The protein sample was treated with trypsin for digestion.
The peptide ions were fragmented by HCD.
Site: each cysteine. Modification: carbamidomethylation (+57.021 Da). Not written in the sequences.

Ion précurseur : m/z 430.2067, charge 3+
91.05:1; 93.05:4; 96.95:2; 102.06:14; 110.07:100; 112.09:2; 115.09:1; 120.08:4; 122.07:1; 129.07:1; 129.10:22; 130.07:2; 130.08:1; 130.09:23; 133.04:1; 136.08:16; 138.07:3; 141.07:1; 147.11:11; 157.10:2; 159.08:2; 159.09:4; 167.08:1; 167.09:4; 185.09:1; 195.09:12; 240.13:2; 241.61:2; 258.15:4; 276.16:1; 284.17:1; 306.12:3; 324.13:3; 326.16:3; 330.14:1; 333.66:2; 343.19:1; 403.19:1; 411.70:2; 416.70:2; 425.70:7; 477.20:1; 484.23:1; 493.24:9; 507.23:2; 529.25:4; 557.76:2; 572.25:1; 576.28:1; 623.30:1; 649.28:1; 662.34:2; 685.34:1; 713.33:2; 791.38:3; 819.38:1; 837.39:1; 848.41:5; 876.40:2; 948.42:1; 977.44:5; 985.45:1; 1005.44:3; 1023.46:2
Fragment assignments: 147.11 is y1, 276.16 is y2, 623.30 is y5, 576.28 is y9²⁺, 195.09 is b2, 324.13 is b3, 333.66 is b5²⁺, 425.70 is b7²⁺, 507.23 is b8²⁺, 129.10 is y1-H2O, 130.09 is y1-NH3, 258.15 is y2-H2O, 130.07 is y2-NH3²⁺, 306.12 is b3-H2O, 649.28 is b5-NH3, 416.70 is b7-H2O²⁺, 167.09 is a2, 157.10 is internal PS-CO, 167.08 is internal PS-H2O, 185.09 is internal PS, 343.19 is internal WR, 477.20 is internal PSYE, 529.25 is internal GEWR, 102.06 is imm. E, 110.07 is imm. H, 112.09 is imm. R-NH3, 136.08 is imm. Y, 159.09 is imm. W
First choice: HGEWRPSYEK - confident
Molecular formula: C58H81N17O17
Theoretical neutral mass: 1287.5996 Da
Precursor mass error: -1.1 ppm
Explained intensity: 76%
Observed mass: 1287.598 Da